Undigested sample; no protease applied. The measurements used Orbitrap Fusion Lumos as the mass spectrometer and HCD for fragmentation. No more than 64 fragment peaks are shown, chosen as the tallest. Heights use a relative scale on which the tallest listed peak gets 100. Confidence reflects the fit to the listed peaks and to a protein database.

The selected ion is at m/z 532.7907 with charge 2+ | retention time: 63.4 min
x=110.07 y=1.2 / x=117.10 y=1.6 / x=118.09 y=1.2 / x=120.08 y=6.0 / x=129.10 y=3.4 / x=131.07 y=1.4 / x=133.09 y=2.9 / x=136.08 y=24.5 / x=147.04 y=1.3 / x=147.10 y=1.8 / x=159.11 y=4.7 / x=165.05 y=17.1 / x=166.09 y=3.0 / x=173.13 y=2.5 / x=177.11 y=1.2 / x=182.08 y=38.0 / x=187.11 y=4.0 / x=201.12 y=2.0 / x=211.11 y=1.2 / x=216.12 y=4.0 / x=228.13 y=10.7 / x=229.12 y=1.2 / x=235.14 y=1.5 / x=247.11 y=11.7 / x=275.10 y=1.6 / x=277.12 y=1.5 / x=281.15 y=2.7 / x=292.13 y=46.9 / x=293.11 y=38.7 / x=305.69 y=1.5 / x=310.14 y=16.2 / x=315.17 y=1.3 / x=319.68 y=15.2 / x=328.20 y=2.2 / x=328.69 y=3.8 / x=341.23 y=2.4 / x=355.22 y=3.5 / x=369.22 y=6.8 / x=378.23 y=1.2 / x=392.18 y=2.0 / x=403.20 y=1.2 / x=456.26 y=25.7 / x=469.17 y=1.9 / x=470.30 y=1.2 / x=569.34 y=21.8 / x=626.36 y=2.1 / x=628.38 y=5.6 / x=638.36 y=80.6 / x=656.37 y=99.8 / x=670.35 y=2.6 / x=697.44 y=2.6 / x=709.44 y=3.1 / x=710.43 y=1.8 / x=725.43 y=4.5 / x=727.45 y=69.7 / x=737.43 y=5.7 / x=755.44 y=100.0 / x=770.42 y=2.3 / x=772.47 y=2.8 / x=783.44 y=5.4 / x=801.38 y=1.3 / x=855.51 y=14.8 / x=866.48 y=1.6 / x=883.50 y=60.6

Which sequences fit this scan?
RALDLSVQY
Reliability: 0.99
Competing matches: -

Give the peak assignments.
136.08 -> Imm-Y, 159.11 -> int. SV-28, 173.13 -> int. LS-28, 182.08 -> y1, 187.11 -> int. SV, 201.12 -> int. LS, 228.13 -> int. VQ, 229.12 -> int. LD, 292.13 -> y2-18, 293.11 -> y2-17, 310.14 -> y2, 315.17 -> int. SVQ, 319.68 -> b6-18^2, 328.69 -> b6^2, 341.23 -> b3, 369.22 -> b7-18^2, 378.23 -> b7^2, 392.18 -> y3-17, 456.26 -> b4, 569.34 -> b5, 628.38 -> a6, 638.36 -> b6-18, 656.37 -> b6, 727.45 -> a7, 737.43 -> b7-18, 755.44 -> b7, 855.51 -> a8, 866.48 -> b8-17, 883.50 -> b8

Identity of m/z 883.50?
m/z 883.50 corresponds to b8, i.e. the first 8 residues (RALDLSVQ), charge 1+.